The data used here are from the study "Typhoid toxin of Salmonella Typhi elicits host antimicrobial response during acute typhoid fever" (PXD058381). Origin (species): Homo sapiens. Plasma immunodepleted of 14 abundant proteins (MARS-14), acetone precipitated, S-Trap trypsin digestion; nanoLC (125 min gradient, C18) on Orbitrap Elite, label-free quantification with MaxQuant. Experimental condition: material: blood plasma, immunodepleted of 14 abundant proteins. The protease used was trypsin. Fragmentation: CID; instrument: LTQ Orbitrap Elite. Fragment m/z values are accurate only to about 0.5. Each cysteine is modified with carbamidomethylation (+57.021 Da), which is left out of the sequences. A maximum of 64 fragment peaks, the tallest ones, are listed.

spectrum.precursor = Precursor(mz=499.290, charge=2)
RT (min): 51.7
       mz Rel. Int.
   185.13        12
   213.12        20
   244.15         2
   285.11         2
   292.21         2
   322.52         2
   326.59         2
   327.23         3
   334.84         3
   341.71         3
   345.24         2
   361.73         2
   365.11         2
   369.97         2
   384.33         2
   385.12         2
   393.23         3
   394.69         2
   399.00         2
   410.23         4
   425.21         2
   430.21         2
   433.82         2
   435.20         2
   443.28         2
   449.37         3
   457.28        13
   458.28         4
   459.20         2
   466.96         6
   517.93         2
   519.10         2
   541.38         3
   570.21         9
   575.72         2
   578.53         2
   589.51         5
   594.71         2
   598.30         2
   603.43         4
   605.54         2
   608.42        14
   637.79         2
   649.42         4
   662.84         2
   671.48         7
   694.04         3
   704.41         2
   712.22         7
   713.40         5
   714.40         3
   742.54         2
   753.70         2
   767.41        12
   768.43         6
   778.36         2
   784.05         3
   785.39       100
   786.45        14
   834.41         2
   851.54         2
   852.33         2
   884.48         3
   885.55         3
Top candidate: LVNTIYFK
ID confidence: very strong, 99%
Modified residues: none
Theoretical neutral mass: 996.5644 Da
Intensity explained: 61%
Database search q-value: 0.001
Order not fixed by the main ion series: Y6-K8
Marked peaks:
185.13  a2
213.12  b2
327.23  b3
393.23  y6++
410.23  b4-H2O
457.28  y3
458.28  y3 M+1
541.38  b5
570.21  y4
671.48  y5
767.41  y6-H2O
785.39  y6
786.45  y6 M+1
884.48  y7